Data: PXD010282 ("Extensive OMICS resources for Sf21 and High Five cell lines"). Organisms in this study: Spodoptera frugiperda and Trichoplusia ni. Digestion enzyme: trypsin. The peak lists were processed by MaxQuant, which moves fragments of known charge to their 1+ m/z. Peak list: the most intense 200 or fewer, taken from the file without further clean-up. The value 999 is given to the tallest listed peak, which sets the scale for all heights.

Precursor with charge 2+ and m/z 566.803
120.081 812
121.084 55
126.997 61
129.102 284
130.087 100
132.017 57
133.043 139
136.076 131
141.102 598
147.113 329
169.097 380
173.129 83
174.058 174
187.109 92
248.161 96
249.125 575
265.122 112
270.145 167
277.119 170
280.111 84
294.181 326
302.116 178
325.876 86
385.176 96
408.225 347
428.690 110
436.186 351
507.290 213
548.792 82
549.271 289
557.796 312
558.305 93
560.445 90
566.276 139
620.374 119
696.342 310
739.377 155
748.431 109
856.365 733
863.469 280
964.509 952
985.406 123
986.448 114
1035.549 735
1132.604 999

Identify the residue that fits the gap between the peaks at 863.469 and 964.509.
Observed difference: 101.040. Matching residue: threonine (T). Residue mass: 101.048.

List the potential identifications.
{"PATDQLVNFK": "99%"}

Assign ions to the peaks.
147.11: y1, 294.18: y2, 408.23: y3, 507.29: y4, 620.37: y5, 748.43: y6, 863.47: y7, 964.51: y8, 1035.55: y9, 169.10: b2, 270.15: b3, 385.18: b4, 129.10: y1-H2O, 130.09: y1-NH3, 141.10: a2, 557.80: precursor-H2O^2+, 1132.60: precursor, 120.08: imm(F), 121.08: imm(F) iso1

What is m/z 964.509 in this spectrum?
m/z 964.509 represents y8, namely the last 8 residues (TDQLVNFK), charge 1+.